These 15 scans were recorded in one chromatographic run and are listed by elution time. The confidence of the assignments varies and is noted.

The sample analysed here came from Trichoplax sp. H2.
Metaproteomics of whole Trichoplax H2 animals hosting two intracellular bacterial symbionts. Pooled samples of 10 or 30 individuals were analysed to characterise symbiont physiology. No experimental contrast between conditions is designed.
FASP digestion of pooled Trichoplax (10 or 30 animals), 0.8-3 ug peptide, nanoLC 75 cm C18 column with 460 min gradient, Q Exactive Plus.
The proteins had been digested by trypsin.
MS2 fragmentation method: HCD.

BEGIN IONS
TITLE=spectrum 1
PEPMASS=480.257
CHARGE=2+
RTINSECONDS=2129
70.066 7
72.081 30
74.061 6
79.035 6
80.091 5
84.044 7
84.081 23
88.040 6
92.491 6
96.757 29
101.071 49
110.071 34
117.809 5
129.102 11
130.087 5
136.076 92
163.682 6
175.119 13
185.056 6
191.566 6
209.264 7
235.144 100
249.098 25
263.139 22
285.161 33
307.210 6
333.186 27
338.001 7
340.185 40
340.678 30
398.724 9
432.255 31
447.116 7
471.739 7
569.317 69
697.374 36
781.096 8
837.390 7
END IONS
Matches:
#1 YVQHVASR	99%
Formula: C42H66N14O12
Calculated mass: 958.4985 Da
Share of listed intensity explained: 76%
Observed mass: 958.499 Da
Annotated peaks: 175.119 y1 | 333.186 y3 | 432.255 y4 | 569.317 y5 | 285.161 y5++ | 697.374 y6 | 398.724 y7++ | 263.139 b2 | 340.185 y6-H2O++ | 340.678 b6-H2O++ | 235.144 a2 | 471.739 precursor-NH3++ | 72.081 V immonium | 84.044 Q-NH3 immonium | 101.071 Q immonium | 110.071 H immonium | 136.076 Y immonium

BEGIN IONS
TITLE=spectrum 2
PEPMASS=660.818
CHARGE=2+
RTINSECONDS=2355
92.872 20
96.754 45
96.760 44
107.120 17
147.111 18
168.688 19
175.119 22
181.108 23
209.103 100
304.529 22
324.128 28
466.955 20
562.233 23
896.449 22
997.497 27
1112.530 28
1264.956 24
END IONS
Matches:
#1 AHDTGEIVGHER	90%
Formula: C54H85N19O20
Calculated mass: 1319.6218 Da
Share of listed intensity explained: 50%
Observed mass: 1319.621 Da
Annotated peaks: 175.119 y1 | 896.449 y8 | 997.497 y9 | 1112.530 y10 | 209.103 b2 | 324.128 b3 | 181.108 a2

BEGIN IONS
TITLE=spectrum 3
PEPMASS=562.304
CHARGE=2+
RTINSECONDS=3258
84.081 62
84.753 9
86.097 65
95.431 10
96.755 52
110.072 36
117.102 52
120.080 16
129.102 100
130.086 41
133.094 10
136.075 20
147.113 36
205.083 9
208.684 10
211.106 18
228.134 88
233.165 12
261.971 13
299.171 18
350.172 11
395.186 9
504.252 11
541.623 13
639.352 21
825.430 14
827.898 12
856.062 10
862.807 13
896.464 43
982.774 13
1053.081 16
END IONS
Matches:
#1 VQAWHQNIK	99%
Formula: C51H78N16O13
Calculated mass: 1122.5934 Da
Share of listed intensity explained: 64%
Observed mass: 1122.593 Da
Annotated peaks: 147.113 y1 | 639.352 y5 | 825.430 y6 | 896.464 y7 | 228.134 b2 | 299.171 b3 | 129.102 y1-H2O | 130.086 y1-NH3 | 504.252 y8-NH3++ | 211.106 b2-NH3 | 84.081 K-NH3 immonium | 86.097 L/I immonium | 110.072 H immonium

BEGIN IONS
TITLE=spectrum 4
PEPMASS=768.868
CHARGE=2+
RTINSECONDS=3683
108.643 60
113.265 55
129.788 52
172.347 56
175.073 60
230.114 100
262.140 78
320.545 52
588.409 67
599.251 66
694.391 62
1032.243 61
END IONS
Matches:
#1 TQQQQEYQQLDK	60%
Observed mass: 1535.721 Da
Annotated peaks: 262.140 y2 | 230.114 b2

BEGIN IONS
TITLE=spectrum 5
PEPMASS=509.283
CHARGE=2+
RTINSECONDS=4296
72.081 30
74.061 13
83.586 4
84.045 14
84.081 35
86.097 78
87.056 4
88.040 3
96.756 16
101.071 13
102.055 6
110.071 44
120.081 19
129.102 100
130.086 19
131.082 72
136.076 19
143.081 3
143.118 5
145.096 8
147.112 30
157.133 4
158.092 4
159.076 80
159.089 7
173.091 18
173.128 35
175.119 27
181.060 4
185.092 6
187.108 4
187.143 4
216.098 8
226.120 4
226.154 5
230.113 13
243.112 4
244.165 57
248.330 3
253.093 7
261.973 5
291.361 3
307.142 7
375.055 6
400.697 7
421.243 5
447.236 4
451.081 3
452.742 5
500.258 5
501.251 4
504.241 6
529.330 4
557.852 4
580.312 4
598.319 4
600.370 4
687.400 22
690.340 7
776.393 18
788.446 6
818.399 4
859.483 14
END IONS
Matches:
#1 SAATSAVSVPK	99%
Formula: C43H76N12O16
Calculated mass: 1016.5502 Da
Share of listed intensity explained: 52%
Observed mass: 1016.551 Da
Annotated peaks: 147.112 y1 | 244.165 y2 | 529.330 y5 | 600.370 y6 | 687.400 y7 | 788.446 y8 | 859.483 y9 | 159.076 b2 | 230.113 b3 | 129.102 y1-H2O | 130.086 y1-NH3 | 226.154 y2-H2O | 421.243 y9-H2O++ | 131.082 a2 | 72.081 V immonium | 74.061 T immonium | 84.081 K-NH3 immonium

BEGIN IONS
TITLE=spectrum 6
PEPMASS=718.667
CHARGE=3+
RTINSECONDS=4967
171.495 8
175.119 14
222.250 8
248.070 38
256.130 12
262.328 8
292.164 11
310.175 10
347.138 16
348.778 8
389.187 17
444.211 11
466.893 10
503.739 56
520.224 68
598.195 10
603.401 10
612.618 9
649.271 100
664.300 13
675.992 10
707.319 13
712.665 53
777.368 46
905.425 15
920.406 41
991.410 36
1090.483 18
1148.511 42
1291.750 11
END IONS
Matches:
#1 ETFRDDGVIDTQKEGC(+57.02)QR	90%
Formula: C87H140N28O34S
Calculated mass: 2152.9807 Da
Share of listed intensity explained: 64%
Observed mass: 2152.979 Da
Annotated peaks: 175.119 y1 | 520.224 y4 | 649.271 y5 | 777.368 y6 | 389.187 y6++ | 905.425 y7 | 503.739 y8++ | 920.406 b8 | 1148.511 b10 | 444.211 y7-H2O++ | 712.665 precursor-H2O+++

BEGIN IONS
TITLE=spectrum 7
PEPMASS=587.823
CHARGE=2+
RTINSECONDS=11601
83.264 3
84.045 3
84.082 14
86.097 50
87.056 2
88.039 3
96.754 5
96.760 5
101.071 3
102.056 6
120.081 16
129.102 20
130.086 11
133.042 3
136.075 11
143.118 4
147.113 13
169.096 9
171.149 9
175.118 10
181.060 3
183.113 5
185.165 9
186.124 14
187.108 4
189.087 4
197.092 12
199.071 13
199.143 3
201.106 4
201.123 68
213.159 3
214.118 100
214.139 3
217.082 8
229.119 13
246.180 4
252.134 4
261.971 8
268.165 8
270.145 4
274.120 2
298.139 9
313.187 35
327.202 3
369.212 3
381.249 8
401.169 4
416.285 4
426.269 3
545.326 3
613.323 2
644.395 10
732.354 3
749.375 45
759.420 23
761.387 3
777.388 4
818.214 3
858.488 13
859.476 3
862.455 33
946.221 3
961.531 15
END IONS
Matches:
#1 ESVVDVEGIVK via the M+1 peak	90%
Formula: C51H88N12O19
Calculated mass: 1172.6289 Da
Share of listed intensity explained: 29%
Observed mass: 1173.631 Da (M+1 peak)
Annotated peaks: 147.113 y1 | 246.180 y2 | 416.285 y4 | 545.326 y5 | 644.395 y6 | 759.420 y7 | 858.488 y8 | 217.082 b2 | 129.102 y1-H2O | 130.086 y1-NH3 | 199.071 b2-H2O | 298.139 b3-H2O | 102.056 a1 | 189.087 a2 | 84.045 E-H2O immonium | 84.082 K-NH3 immonium | 86.097 L/I immonium | 88.039 D immonium

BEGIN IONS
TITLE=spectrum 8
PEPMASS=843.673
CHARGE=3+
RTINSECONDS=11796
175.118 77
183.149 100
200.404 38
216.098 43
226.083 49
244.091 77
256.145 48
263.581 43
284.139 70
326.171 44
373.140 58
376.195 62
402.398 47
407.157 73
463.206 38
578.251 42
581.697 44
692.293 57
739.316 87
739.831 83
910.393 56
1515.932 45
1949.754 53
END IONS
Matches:
#1 NEYSDC(+57.02)PWPIDGGQAM(+15.99)NSDSNR	90%
Formula: C102H149N31O41S2
Calculated mass: 2527.9969 Da
Share of listed intensity explained: 55%
Observed mass: 2527.997 Da
Annotated peaks: 175.118 y1 | 376.195 y3 | 578.251 y5 | 692.293 y6 | 739.316 y14++ | 244.091 b2 | 407.157 b3 | 226.083 b2-H2O | 216.098 a2 | 256.145 internal PW-CO | 284.139 internal PW | 326.171 internal PID

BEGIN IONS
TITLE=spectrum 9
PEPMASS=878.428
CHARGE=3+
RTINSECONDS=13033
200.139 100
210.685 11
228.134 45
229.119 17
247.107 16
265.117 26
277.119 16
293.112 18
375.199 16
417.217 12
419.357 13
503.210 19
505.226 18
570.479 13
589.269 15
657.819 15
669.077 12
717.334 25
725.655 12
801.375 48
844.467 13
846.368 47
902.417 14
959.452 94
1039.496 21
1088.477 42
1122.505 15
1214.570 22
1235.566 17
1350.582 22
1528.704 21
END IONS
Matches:
#1 AAIESSQNDLGQVVVYGTPAEEGGGGK	60%
Observed mass: 2632.262 Da
Annotated peaks: 375.199 y5 | 902.417 y10 | 959.452 y11 | 1122.505 y12 | 801.375 b8 | 1214.570 b12

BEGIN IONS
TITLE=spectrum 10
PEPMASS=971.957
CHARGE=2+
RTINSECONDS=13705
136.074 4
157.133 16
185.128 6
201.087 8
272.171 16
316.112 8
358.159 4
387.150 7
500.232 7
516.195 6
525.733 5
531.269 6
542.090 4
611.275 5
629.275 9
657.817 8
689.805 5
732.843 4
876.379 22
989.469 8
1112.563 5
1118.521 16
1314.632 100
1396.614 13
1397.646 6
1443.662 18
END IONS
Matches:
#1 AIEDAEPVELSEEMGAPR	90%
Formula: C81H131N21O32S
Calculated mass: 1941.8990 Da
Share of listed intensity explained: 80%
Observed mass: 1941.899 Da
Annotated peaks: 272.171 y2 | 531.269 y5 | 876.379 y8 | 989.469 y9 | 1118.521 y10 | 1314.632 y12 | 657.817 y12++ | 1443.662 y13 | 185.128 b2 | 500.232 b5 | 629.275 b6 | 157.133 a2 | 201.087 internal AE | 316.112 internal EDA | 358.159 internal IED

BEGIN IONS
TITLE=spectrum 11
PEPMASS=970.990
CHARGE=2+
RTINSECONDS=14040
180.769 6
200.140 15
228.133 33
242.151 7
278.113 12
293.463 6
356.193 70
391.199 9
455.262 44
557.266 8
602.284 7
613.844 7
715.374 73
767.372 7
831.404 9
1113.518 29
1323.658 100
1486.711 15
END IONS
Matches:
#1 NLQVYPLPADDPGETVGR	90%
Formula: C85H133N23O29
Calculated mass: 1939.9640 Da
Share of listed intensity explained: 88%
Observed mass: 1939.965 Da
Annotated peaks: 1113.518 y11 | 557.266 y11++ | 1486.711 y14 | 228.133 b2 | 356.193 b3 | 455.262 b4 | 715.374 b6 | 1323.658 b12 | 200.140 a2 | 242.151 internal LQ | 391.199 internal QVY

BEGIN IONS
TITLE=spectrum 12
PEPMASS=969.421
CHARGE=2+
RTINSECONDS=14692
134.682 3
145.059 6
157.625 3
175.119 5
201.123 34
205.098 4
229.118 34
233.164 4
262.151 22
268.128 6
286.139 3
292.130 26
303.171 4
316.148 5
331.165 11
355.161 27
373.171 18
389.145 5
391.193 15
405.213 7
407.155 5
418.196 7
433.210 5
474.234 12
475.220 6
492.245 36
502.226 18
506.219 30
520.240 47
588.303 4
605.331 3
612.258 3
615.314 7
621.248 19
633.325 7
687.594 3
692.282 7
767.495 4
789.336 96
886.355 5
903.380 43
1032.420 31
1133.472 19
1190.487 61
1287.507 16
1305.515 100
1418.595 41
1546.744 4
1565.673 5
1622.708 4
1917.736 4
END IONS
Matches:
#1 DLSGFIDGTENPADDESR	99%
Formula: C79H120N22O35
Calculated mass: 1936.8286 Da
Share of listed intensity explained: 90%
Observed mass: 1936.827 Da
Annotated peaks: 175.119 y1 | 262.151 y2 | 391.193 y3 | 506.219 y4 | 621.248 y5 | 692.282 y6 | 789.336 y7 | 903.380 y8 | 1032.420 y9 | 1133.472 y10 | 1190.487 y11 | 1305.515 y12 | 1418.595 y13 | 1565.673 y14 | 229.118 b2 | 316.148 b3 | 373.171 b4 | 520.240 b5 | 633.325 b6 | 886.355 y8-NH3 | 1287.507 y12-H2O | 355.161 b4-H2O | 502.226 b5-H2O | 615.314 b6-H2O | 201.123 a2 | 492.245 a5 | 605.331 a6 | 145.059 internal SG | 205.098 internal GF | 286.139 internal IDG | 292.130 internal SGF | 405.213 internal LSGF | 433.210 internal GFID

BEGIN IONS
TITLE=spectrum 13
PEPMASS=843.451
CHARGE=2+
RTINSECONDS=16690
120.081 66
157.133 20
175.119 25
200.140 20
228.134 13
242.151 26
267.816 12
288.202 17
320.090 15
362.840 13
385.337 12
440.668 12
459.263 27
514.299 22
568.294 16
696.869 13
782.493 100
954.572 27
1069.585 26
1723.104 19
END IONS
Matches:
#1 AIGM(+15.99)DLDATPILGNIR	90%
Formula: C72H124N20O24S
Calculated mass: 1684.8818 Da
Share of listed intensity explained: 63%
Observed mass: 1684.887 Da
Annotated peaks: 175.119 y1 | 288.202 y2 | 459.263 y4 | 782.493 y7 | 954.572 y9 | 1069.585 y10 | 242.151 b3 | 157.133 a2 | 200.140 internal NI-CO | 228.134 internal NI | 320.090 internal GM(+15.99)D

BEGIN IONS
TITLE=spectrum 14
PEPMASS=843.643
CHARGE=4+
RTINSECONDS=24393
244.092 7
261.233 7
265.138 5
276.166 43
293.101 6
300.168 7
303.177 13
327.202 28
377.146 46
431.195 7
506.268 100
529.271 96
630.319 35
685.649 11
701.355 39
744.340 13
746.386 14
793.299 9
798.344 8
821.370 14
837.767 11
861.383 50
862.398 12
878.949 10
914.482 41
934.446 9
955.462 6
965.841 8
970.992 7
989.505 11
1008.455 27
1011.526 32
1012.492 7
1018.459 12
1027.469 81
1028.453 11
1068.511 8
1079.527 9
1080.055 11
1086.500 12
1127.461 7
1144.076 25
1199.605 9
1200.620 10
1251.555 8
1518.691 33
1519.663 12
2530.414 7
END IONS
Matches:
#1 NIVVNNESSEIISMLNSEFNEFC(+57.02)ATPEQR	90%
Formula: C142H223N39O52S2
Calculated mass: 3370.5446 Da
Share of listed intensity explained: 32%
Observed mass: 3370.543 Da
Annotated peaks: 303.177 y2 | 529.271 y4 | 265.138 y4++ | 630.319 y5 | 701.355 y6 | 861.383 y7 | 431.195 y7++ | 1008.455 y8 | 1251.555 y10 | 327.202 b3 | 1086.500 b10

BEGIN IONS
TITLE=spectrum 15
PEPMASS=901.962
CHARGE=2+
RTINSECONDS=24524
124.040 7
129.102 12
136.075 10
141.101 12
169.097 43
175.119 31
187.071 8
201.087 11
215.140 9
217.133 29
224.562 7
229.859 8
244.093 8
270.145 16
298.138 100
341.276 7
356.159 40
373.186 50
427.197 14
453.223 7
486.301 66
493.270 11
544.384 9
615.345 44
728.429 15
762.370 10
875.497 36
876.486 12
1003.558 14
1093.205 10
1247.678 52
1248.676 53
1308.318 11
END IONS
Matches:
#1 (-17.03)-QFPAEPFQFIEPTLR	99%
Formula: C87H123N19O23
Calculated mass: 1801.9039 Da
Share of listed intensity explained: 77%
Observed mass: 1801.909 Da
Annotated peaks: 175.119 y1 | 486.301 y4 | 615.345 y5 | 728.429 y6 | 875.497 y7 | 1003.558 y8 | 1247.678 y10 | 356.159 b3 | 427.197 b4 | 141.101 internal PA-CO | 169.097 internal PA | 201.087 internal AE | 215.140 internal TL | 298.138 internal PAE | 373.186 internal PFQ | 1248.676 y10 M+1